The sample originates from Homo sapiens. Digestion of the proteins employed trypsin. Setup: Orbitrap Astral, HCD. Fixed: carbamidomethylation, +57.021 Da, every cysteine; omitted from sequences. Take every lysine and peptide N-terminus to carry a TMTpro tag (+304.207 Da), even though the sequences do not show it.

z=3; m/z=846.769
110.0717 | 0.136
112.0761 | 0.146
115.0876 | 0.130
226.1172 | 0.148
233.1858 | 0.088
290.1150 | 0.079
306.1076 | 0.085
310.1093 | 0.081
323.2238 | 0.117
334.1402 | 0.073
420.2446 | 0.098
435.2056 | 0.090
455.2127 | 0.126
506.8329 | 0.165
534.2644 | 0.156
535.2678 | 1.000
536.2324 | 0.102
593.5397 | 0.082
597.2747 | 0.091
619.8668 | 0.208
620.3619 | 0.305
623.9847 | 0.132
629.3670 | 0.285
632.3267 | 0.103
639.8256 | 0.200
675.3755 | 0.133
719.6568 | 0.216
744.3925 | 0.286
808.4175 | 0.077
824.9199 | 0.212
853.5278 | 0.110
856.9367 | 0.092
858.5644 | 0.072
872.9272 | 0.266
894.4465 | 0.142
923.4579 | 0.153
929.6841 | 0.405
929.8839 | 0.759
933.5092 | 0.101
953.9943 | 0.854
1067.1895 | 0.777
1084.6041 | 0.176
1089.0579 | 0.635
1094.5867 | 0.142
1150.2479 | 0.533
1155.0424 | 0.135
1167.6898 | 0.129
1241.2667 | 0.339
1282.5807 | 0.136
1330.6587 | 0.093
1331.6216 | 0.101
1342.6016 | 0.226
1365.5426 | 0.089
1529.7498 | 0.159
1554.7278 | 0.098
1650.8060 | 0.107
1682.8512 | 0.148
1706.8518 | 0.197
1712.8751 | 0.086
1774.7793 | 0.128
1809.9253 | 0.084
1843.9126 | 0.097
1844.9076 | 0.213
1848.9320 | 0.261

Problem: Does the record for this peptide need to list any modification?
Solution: Affirmative: deamidation on N11.

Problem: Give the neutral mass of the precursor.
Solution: Computed: 2537.285 Da. Method: (m/z − 1.00728) × 3.

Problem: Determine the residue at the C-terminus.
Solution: Lysine (K).

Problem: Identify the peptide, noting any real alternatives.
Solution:
  DDPPPPEDDEN(deam)KEK - 95%

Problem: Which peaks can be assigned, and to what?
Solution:
m/z 420.2446: b1
m/z 506.8329: y3++
m/z 535.2678: b2
m/z 536.2324: int PPPED
m/z 619.8668: y5-H2O++
m/z 620.3619: y5-NH3++
m/z 632.3267: b3
m/z 808.4175: y8++
m/z 856.9367: y9++
m/z 953.9943: y11++
m/z 1282.5807: b9
m/z 1712.8751: y9
m/z 1809.9253: y10